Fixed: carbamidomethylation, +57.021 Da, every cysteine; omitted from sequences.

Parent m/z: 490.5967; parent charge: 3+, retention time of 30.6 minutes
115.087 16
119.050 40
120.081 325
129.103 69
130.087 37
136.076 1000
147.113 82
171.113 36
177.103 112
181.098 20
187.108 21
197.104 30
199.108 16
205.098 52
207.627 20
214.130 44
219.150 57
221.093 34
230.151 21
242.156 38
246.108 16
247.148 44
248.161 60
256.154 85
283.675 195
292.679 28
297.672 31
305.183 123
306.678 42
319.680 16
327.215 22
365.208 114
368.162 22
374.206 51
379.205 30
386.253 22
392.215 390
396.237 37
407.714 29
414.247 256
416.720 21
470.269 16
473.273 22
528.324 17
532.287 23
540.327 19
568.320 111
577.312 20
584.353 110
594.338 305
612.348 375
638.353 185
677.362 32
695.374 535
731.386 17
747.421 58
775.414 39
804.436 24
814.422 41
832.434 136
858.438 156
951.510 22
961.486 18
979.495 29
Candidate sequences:
1. GRISPTYGFVSGTK	99%
Modifications: none | Molecular formula: C66H104N18O20 | Monoisotopic mass: 1468.7674 Da | Mass error: +0.6 ppm | Share of listed intensity explained: 88% | Residues the ladder does not order: G1-R2
Fragment annotation: y1 +K (147.113), y2 +T (248.161), y3 +G (305.183), y4 +S (392.215), y6 +FV (638.353), y6++ (319.680), y7 +G (695.374), y8 +Y (858.438), b2 +GR (214.130), b3 +I (327.215), b4 +S (414.247), b4++ (207.627), b5++ +P (256.154), b6 +T (612.348), b6++ (306.678), b7 +Y (775.414), b8 +G (832.434), b8++ (416.720), b9 +F (979.495), y1-H2O (129.103), y1-NH3 (130.087), y2-H2O (230.151), y4-H2O (374.206), y5-H2O (473.273), y7-H2O (677.362), b2-NH3 (197.104), b4-H2O (396.237), b5-H2O++ (247.148), b6-H2O (594.338), b6-H2O++ (297.672), b7-H2O++ (379.205), b8-H2O (814.422), b8-H2O++ (407.714), b9-H2O (961.486), a4 (386.253), a6 (584.353), a7 (747.421), a8 (804.436), a9 (951.510), int(PT-CO) (171.113), int(GF-CO) (177.103), int(PT-H2O) (181.098), int(VS) (187.108), int(PT) (199.108), int(GF) (205.098), int(YG) (221.093), int(SGT) (246.108), int(YGF) (368.162), Imm-F (120.081), Imm-Y (136.076)

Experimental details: The sample: organism: Arabidopsis thaliana; strain: Columbia; material: submerged culture medium; genotype: wild type; medium: B5 liquid medium with 1% sucrose; extract: Lys-C/trypsin digest. The protease here was trypsin. Run on Q Exactive, fragmented with HCD.